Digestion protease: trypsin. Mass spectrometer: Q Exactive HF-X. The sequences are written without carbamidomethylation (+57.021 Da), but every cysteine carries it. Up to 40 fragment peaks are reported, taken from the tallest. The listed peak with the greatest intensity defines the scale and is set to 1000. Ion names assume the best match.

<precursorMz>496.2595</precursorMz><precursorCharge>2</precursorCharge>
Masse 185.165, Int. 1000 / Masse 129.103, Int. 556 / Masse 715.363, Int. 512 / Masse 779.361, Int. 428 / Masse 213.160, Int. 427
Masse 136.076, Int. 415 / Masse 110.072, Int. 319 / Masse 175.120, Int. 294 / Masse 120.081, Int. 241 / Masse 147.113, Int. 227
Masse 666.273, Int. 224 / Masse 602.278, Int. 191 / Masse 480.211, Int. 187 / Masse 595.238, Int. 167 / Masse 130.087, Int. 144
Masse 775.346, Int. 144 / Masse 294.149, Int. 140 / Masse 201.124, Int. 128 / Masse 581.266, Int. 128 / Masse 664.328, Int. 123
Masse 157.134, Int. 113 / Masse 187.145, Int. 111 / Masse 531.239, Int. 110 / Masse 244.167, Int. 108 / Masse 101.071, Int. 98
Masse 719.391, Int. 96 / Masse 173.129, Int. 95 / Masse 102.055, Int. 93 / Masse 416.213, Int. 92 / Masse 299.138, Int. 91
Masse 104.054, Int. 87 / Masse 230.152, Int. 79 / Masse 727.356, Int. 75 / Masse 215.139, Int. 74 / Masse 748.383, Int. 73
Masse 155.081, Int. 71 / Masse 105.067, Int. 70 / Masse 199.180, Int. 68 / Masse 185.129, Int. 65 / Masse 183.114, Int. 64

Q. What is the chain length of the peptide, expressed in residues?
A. Residues: 9.

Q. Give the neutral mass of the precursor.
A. 990.504 Da. Working: subtract the proton mass 1.00728 from the m/z, then multiply by 2.

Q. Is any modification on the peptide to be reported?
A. Yes, this peptide carries oxidation on M8.

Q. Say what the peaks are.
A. 102.055 (Imm-E); 104.054 (Imm-M); 129.103 (y1-H2O); 130.087 (y1-NH3); 147.113 (y1); 185.165 (a2); 213.160 (b2); 230.152 (y2-CH4SO); 294.149 (y2); 416.213 (y4-CH4SO); 480.211 (y4); 531.239 (y5-CH4SO); 595.238 (y5); 602.278 (y6-CH4SO); 666.273 (y6); 715.363 (y7-CH4SO); 779.361 (y7)

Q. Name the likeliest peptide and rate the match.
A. VILADGEM[Oxidation]K
Probability correct: 0.99
Close rivals: none

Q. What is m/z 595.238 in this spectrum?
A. m/z 595.238: y5, the last 5 residues (DGEMK), charge 1+.